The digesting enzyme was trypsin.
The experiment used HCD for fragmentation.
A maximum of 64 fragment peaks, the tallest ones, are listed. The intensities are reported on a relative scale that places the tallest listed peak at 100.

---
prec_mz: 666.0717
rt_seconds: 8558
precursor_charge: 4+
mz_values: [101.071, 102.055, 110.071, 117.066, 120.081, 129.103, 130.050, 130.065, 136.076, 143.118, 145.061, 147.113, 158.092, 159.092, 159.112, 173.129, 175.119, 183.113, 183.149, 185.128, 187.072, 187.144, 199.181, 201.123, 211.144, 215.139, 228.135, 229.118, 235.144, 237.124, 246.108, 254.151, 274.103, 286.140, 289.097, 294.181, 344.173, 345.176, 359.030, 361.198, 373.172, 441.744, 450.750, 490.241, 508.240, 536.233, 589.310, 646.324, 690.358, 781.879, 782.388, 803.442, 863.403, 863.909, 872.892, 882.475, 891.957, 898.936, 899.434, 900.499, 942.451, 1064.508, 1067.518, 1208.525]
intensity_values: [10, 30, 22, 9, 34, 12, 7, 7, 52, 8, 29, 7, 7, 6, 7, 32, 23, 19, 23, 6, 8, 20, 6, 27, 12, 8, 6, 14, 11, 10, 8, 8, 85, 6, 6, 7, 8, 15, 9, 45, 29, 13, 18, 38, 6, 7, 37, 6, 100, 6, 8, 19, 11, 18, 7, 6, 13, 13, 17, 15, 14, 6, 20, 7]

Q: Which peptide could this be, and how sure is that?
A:
* SGEVYTC[+57.0215]QVEHPSVTSPLTVEWR | 0.99

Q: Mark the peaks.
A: y5 = 690.358; b3 = 274.103; imm. Y = 136.076; y2 = 361.198; y3 = 490.241; y4 = 589.310; internal VT-CO = 173.129; imm. E = 102.055; b2 = 145.061; b4 = 373.172; internal VT = 201.123; y1 = 175.119; internal PL-CO = 183.149; imm. H = 110.071; internal LT-CO = 187.144; internal VT-H2O = 183.113; y6 = 803.442; y7²⁺ = 450.750; y7 = 900.499; a4 = 345.176; internal EV = 229.118; y7-H2O²⁺ = 441.744; internal PL = 211.144; imm. Q = 101.071; a2 = 117.066; internal LT = 215.139; a3 = 246.108; internal GE = 187.072; y2-NH3 = 344.173; b5 = 536.233; y1-NH3 = 158.092; internal C[+57.0215]Q = 289.097; internal QV = 228.135; a5 = 508.240; internal GEV = 286.140; imm. W = 159.092; y7-H2O = 882.475

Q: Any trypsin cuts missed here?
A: No site was missed.